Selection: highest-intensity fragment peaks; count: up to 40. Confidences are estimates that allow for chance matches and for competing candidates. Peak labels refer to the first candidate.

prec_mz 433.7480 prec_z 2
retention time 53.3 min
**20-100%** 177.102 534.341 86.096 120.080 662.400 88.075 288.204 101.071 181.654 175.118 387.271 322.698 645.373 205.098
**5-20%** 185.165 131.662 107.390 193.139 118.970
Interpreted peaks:
175.12,y1 +R
288.20,y2 +L
387.27,y3 +V
534.34,y4 +F
662.40,y5 +Q
205.10,b2 +GF
645.37,y5-17
177.10,a2
86.10,imm L/I
101.07,imm Q
120.08,imm F
Potential peptides:
1) GFQFVLR (0.99)
Modifications: none; Molecular formula: C42H63N11O9; Theoretical neutral mass: 865.4810 Da; Error: +0.5 ppm; Order taken from the database: G1-F2

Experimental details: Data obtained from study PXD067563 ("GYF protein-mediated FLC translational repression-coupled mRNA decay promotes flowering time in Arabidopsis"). Species of origin: Arabidopsis thaliana. Experimental condition: material: seedlings; time: 1 week old; genotype: wild type; treatment: GFP-Trap pull-down; extract: GFP-Trap immunoprecipitate, on-bead digest. The peptides come from proteins digested with trypsin. Spectra were acquired by HCD fragmentation; the instrument was Orbitrap Eclipse.